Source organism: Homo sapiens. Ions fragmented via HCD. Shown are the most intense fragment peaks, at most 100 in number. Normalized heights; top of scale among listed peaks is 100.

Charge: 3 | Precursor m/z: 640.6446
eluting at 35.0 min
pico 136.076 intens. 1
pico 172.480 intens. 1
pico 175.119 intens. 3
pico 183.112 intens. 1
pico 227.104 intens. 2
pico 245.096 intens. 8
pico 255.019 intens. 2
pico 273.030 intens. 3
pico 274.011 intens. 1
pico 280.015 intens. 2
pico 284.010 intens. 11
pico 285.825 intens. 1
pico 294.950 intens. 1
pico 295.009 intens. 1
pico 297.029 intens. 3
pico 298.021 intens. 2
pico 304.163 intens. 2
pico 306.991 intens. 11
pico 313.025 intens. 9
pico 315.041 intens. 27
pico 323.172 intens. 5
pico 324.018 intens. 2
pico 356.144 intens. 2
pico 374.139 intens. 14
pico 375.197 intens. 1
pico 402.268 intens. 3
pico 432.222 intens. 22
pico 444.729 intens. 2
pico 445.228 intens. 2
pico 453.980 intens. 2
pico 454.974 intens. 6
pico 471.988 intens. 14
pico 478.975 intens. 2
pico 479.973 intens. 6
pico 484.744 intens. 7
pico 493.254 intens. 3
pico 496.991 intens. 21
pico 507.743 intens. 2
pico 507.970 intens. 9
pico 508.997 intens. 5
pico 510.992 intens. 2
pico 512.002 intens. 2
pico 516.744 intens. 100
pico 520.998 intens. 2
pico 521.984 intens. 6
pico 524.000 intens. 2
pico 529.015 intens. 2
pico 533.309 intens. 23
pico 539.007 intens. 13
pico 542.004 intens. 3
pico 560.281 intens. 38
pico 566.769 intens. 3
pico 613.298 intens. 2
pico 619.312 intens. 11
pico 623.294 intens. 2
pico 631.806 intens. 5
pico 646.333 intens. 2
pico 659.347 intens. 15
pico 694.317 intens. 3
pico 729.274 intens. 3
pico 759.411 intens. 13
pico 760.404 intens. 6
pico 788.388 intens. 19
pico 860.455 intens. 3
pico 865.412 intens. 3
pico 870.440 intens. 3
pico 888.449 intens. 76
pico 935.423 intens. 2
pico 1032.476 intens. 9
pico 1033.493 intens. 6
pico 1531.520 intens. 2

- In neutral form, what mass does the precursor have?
  1918.912 Da, i.e. (m/z − 1.00728) × 3.

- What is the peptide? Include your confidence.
  PPQPLPEEPM(+15.99)EVQGAER - very strong

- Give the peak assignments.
  y1	175.12
int PE	227.10
int PM(+15.99)	245.10
y2	304.16
b3	323.17
int PEE	356.14
int EPM(+15.99)	374.14
y3	375.20
y4	432.22
y9-CH4SO++	484.74
y9-H2O++	507.74
y9++	516.74
b5	533.31
y5	560.28
p-CH4SO+++	619.31
y6	659.35
y12++	694.32
int PEEPM(+15.99)E	729.27
b7	759.41
y7	788.39
a8	860.46
b8-H2O	870.44
b8	888.45
y8	935.42
y9	1032.48

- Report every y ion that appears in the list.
  y1, y2, y3, y4, y5, y6, y7, y8, y9 and y12.